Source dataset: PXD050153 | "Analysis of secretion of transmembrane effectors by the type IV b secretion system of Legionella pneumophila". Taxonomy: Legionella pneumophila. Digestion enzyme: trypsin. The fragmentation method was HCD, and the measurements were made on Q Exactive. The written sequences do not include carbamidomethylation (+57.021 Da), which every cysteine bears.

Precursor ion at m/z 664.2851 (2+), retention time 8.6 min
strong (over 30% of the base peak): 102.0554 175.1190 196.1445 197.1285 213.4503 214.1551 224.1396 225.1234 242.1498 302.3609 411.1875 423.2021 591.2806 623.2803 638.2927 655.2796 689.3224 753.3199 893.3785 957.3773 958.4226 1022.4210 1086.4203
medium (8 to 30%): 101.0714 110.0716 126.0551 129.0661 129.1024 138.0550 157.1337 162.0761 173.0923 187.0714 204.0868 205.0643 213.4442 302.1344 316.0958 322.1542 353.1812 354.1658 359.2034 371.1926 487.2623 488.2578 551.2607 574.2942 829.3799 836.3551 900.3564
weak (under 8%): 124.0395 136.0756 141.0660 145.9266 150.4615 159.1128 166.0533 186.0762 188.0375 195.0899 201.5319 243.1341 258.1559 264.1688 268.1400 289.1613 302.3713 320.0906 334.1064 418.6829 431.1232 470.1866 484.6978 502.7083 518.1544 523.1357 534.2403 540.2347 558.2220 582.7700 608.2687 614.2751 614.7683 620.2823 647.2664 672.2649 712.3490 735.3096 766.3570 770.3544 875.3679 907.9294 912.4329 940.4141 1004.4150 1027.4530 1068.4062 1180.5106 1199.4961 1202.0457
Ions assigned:
mz,ion
101.0714,a(1)
102.0554,imm E
175.1190,y(1)
187.0714,int. EG
205.0643,int. GM[Oxidation]
214.1551,a(2)
224.1396,b(2)-H2O
225.1234,b(2)-NH3
242.1498,b(2)
243.1341,int. LE
258.1559,y(2)-CH4SO
316.0958,int. EGM[Oxidation]-H2O
320.0906,int. GM[Oxidation]D
322.1542,y(2)
334.1064,int. EGM[Oxidation]
353.1812,b(3)-H2O
354.1658,b(3)-NH3
359.2034,y(3)-CH4SO
371.1926,b(3)
411.1875,b(4)-NH3
423.2021,y(3)
470.1866,y(8)-H2O++
487.2623,y(4)-CH4SO
551.2607,y(4)
558.2220,b(5)-NH3
574.2942,y(5)-CH4SO
620.2823,y(5)-H2O
638.2927,y(5)
655.2796,prec-H2O++
672.2649,b(6)-H2O
689.3224,y(6)-CH4SO
735.3096,y(6)-H2O
753.3199,y(6)
836.3551,y(7)-CH4SO
893.3785,y(8)-CH4SO
900.3564,y(7)
957.3773,y(8)
1022.4210,y(9)-CH4SO
1068.4062,y(9)-H2O
1086.4203,y(9)
1199.4961,y(10)
Best match: QLEGM[Oxidation]DSQTM[Oxidation]R (firm, 99%)
Precursor mass error: +0.9 ppm
Intensity explained: 58%
Bond coverage: 10 of 10
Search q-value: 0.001
Source protein: Alanine--tRNA ligase (alaS, Q5ZUJ9)
Taxon: Legionella pneumophila
Measured neutral mass: 1326.556 Da